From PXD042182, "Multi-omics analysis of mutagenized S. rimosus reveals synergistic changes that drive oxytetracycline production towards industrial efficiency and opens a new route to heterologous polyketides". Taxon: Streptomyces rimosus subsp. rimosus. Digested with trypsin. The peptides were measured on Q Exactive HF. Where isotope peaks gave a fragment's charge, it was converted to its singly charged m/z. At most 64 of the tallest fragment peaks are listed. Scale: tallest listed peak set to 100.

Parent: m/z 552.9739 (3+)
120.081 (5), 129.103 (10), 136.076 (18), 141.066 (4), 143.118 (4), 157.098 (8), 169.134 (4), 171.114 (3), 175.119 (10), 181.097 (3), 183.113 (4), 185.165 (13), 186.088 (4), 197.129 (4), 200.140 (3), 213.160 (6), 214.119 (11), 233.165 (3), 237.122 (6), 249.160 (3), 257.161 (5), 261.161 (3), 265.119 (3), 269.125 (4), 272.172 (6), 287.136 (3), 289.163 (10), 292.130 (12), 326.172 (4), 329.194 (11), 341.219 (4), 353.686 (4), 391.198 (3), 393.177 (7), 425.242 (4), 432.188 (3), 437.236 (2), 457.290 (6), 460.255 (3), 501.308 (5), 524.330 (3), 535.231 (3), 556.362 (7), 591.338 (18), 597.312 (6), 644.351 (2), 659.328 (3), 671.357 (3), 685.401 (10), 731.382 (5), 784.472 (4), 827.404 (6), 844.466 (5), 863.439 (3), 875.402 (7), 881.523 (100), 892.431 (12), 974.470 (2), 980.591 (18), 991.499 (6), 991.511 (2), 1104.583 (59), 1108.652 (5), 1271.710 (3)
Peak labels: 175.119 is y1 +R, 329.194 is y3 +PG, 457.290 is y4 +K, 556.362 is y5 +V, 685.401 is y6 +E, 784.472 is y7 +V, 881.523 is y8 +P, 980.591 is y9 +V, 1108.652 is y10 +Q, 1271.710 is y11 +Y, 157.098 is b2 +VG, 214.119 is b3 +G, 129.103 is a2, 169.134 is internal VP-CO, 186.088 is internal GGA, 197.129 is internal VP, 237.122 is internal TY-CO, 265.119 is internal TY, 287.136 is internal GGAT, 292.130 is internal YQ, 326.172 is internal PVE, 391.198 is internal YQV, 393.177 is internal TYQ, 425.242 is internal VPVE, 136.076 is imm. Y
Proposed peptide: VGGATYQVPVEVKPGR (confidence 99%)
PTMs: none | Formula: C74H121N21O22 | Theoretical neutral mass: 1655.8995 Da | Error: +0.2 ppm | Protein match: Small ribosomal subunit protein uS7 (rpsG, A0ABY3Z3I8) | Location: 80-95 | Organism: Streptomyces rimosus | Observed mass: 1655.900 Da | Order taken from the database: V1-G2, A4-T5, P14-G15